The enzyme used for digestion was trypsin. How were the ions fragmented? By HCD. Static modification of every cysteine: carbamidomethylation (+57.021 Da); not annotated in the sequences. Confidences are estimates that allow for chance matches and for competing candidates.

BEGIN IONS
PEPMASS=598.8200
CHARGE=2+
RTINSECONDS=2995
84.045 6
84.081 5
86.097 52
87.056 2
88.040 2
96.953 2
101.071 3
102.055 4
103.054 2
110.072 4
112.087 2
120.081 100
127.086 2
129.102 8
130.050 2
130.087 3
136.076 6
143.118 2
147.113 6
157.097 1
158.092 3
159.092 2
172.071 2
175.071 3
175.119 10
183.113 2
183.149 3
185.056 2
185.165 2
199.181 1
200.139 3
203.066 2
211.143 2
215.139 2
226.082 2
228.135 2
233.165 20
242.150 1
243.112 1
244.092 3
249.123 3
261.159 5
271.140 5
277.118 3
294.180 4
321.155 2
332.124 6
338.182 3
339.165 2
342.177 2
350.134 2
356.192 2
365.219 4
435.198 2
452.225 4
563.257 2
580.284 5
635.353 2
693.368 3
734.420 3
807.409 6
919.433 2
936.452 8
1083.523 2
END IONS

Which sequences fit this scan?
#1 DSFLVNGVAFK | 99%

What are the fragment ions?
84.081 -> imm K-NH3, 86.097 -> imm L/I, 87.056 -> imm N, 88.040 -> a1, 120.081 -> imm F, 129.102 -> y1-H2O, 130.087 -> y1-NH3, 147.113 -> y1, 157.097 -> int. GV, 172.071 -> int. NG, 175.071 -> a2, 185.056 -> b2-H2O, 203.066 -> b2, 228.135 -> int. GVA, 261.159 -> y5^2+, 271.140 -> int. VNG, 294.180 -> y2, 332.124 -> b3-H2O, 342.177 -> int. NGVA, 350.134 -> b3, 365.219 -> y3, 635.353 -> y6, 734.420 -> y7

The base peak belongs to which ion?
The signal at m/z 120.081 is annotated imm F: the immonium ion of phenylalanine.

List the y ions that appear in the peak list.
y1, y2, y3, y5, y6 and y7.

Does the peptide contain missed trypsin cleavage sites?
None present.

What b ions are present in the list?
b2 and b3.